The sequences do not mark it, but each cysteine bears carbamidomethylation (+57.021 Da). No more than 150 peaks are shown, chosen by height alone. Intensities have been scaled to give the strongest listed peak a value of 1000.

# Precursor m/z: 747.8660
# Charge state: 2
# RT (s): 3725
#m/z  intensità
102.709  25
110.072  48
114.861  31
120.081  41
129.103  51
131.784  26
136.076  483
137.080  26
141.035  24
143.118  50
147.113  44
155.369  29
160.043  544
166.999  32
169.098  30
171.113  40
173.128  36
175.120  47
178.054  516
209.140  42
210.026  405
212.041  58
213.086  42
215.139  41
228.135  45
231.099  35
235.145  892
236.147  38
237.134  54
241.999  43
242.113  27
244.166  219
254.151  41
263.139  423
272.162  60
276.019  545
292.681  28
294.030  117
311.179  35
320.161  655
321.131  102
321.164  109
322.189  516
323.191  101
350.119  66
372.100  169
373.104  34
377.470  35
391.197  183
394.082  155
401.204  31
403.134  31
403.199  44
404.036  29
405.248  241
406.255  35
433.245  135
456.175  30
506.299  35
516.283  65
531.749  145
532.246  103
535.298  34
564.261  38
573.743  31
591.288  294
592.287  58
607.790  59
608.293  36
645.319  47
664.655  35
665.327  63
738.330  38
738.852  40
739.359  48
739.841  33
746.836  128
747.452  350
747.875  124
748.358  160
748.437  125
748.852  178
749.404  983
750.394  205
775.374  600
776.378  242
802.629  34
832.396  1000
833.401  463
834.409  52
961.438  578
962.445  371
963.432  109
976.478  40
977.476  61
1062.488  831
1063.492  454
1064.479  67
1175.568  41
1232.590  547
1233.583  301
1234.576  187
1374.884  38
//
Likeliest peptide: YVGLTEGPSPGDFR
Posterior probability: 99%
Modified residues: none
Calculated mass: 1493.7151 Da
Backbone bonds with an ion: 9 of 13
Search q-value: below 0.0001
Precursor neutral mass: 1493.717 Da
Marked peaks: 120.081 -> Imm-F, 136.076 -> Imm-Y, 137.080 -> Imm-Y isotope, 143.118 -> internal-GL-CO, 171.113 -> internal-GL, 175.120 -> y1, 213.086 -> internal-TE-H2O, 215.139 -> internal-LT, 231.099 -> internal-TE, 235.145 -> a2, 236.147 -> a2 isotope, 242.113 -> internal-GPS, 254.151 -> internal-GLT-H2O, 263.139 -> b2, 272.162 -> internal-GLT, 320.161 -> b3, 321.164 -> b3 isotope, 322.189 -> y2, 323.191 -> y2 isotope, 401.204 -> internal-GLTE, 405.248 -> a4, 406.255 -> a4 isotope, 433.245 -> b4, 516.283 -> b5-H2O, 531.749 -> y10++, 532.246 -> y10++ isotope, 591.288 -> y5, 592.287 -> y5 isotope, 607.790 -> y12-H2O++, 608.293 -> y12-H2O++ isotope, 645.319 -> b6-H2O, 739.359 -> p-NH3++, 775.374 -> y7, 776.378 -> y7 isotope, 832.396 -> y8, 833.401 -> y8 isotope, 834.409 -> y8 2nd isotope, 961.438 -> y9, 962.445 -> y9 isotope, 1062.488 -> y10, 1063.492 -> y10 isotope, 1175.568 -> y11, 1232.590 -> y12, 1233.583 -> y12 isotope, 1234.576 -> y12 2nd isotope

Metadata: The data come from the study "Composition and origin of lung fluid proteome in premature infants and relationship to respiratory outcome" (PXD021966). This one is from Homo sapiens. Sample conditions: material: tracheal aspirate; clinical group: intubated premature infant with lung injury. The protease used was trypsin. Instrument used: Q Exactive. Fragmentation used: HCD.